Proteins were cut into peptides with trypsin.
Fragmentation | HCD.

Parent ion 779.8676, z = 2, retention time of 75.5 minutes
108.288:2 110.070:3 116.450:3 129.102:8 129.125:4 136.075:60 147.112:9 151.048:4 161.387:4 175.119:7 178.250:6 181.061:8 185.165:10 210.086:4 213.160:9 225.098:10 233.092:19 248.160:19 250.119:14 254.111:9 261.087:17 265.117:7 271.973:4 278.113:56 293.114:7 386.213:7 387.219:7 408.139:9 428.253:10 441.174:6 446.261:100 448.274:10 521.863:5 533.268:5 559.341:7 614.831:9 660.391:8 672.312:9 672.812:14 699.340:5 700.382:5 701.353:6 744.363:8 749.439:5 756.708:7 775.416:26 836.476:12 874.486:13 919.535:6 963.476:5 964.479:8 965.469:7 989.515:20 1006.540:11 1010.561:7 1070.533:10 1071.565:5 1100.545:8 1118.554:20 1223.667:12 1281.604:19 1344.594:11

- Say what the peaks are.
  147.112: y1; 248.160: y2; 446.261: y4; 559.341: y5; 660.391: y6; 775.416: y7; 874.486: y8; 989.515: y9; 1118.554: y10; 1281.604: y11; 278.113: b2; 441.174: b3; 129.102: y1-H2O; 428.253: y4-H2O; 1100.545: y10-H2O; 261.087: b2-NH3; 250.119: a2; 265.117: int. YE-CO; 293.114: int. YE; 408.139: int. YED; 136.075: imm(Y)

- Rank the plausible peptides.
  {"YNYEDVDTIPTTK": "99%"}

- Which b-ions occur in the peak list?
  b2 and b3.